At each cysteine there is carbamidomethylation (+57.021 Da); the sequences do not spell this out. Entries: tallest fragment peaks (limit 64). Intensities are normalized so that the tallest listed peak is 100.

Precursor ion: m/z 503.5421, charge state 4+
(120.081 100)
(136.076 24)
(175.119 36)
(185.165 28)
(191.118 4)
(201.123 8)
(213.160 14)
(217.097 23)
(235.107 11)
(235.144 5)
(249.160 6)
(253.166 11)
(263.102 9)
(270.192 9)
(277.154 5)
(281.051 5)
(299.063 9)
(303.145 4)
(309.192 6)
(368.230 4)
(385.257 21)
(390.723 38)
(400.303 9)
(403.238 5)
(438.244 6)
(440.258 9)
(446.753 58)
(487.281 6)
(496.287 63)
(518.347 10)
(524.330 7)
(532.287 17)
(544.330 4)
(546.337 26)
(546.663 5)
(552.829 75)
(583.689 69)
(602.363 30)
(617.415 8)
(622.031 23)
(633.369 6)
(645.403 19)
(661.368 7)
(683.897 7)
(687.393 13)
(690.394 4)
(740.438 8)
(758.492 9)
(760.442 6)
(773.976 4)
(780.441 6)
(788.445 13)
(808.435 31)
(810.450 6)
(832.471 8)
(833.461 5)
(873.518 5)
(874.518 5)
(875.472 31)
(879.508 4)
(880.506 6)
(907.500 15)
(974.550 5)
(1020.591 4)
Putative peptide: FDLRLYVLVSTYRPLR (99%)
Error: -1.1 ppm
Protein's organism: Homo sapiens
Precursor neutral mass: 2010.139 Da
Residues the ladder does not order: L3-R4, T11-R13, P14-L15
Peak labels:
120.081 F immonium
136.076 Y immonium
175.119 y1+
185.165 int(VL-CO)
213.160 int(VL)
235.107 a2+
249.160 int(LY-CO)
263.102 b2+
270.192 y2-H2O+
277.154 int(LY)
368.230 y3-NH3+
385.257 y3+
403.238 y6++
438.244 y7-NH3++
446.753 y7++
487.281 y8-H2O++
496.287 y8++
524.330 y4-NH3+
532.287 b4+
546.337 int(LRLY)
552.829 y9++
583.689 y14+++
602.363 y10++
622.031 y15+++
683.897 y11++
687.393 y5-NH3+
740.438 y12++
780.441 a6+
788.445 y6-NH3+
808.435 b6+
875.472 y7-NH3+
879.508 a7+
907.500 b7+
974.550 y8-NH3+
1020.591 b8+

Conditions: Derived from Homo sapiens. Enzyme: trypsin. Fragmented by HCD.